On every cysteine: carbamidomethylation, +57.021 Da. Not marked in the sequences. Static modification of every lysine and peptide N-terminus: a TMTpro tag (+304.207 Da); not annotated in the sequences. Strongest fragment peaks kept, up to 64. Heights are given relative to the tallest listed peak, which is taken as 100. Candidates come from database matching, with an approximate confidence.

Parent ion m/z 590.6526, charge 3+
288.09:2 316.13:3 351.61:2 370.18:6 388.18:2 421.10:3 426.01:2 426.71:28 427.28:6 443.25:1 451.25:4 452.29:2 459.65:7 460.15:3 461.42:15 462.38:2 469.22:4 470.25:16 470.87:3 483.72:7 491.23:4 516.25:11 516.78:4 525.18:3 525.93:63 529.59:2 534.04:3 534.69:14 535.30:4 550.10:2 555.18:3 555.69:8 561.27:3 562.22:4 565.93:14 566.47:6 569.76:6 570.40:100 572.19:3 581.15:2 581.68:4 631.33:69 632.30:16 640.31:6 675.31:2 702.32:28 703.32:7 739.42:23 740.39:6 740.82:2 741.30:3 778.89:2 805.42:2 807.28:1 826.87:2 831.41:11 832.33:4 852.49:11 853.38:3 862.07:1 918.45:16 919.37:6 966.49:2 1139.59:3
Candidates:
1) TSFVISEAPLMDR | firm, 99%
Calculated monoisotopic mass: 1768.9354 Da | Share of listed intensity explained: 80% | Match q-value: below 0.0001 | Protein: HigA protein (Antitoxin to HigB) (KY5_4548c, A0A291QDH5) | Taxon: Streptomyces formicae | Neutral mass: 1768.936 Da
Marked peaks: 316.13 y5++ | 421.10 y3 | 426.71 b5++ | 459.65 y8++ | 461.42 b6-H2O++ | 470.25 b6++ | 516.25 y9++ or y4-H2O | 525.93 b7-H2O++ | 534.69 b7++ | 561.27 b8-H2O++ | 565.93 y10++ | 570.40 b8++ | 631.33 y5 | 632.30 y5 isotope | 640.31 b3 | 702.32 y6 | 703.32 y6 isotope | 739.42 b4 | 740.39 b4 isotope | 831.41 y7 | 832.33 y7 isotope | 852.49 b5 | 853.38 b5 isotope | 918.45 y8 | 919.37 y8 isotope | 1139.59 b8

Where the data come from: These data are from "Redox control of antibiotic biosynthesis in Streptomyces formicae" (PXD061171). The sample material stems from Streptomyces formicae. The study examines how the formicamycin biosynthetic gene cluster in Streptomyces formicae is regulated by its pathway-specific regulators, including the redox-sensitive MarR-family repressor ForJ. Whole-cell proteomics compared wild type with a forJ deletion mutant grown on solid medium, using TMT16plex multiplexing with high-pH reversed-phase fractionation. The sample: material: whole-cell biomass; medium: SFM agar; time: 5 days growth. Digestion protease: trypsin. Instrument and fragmentation method: Orbitrap Eclipse, CID. MS2 resolution: low (0.5 m/z tolerance).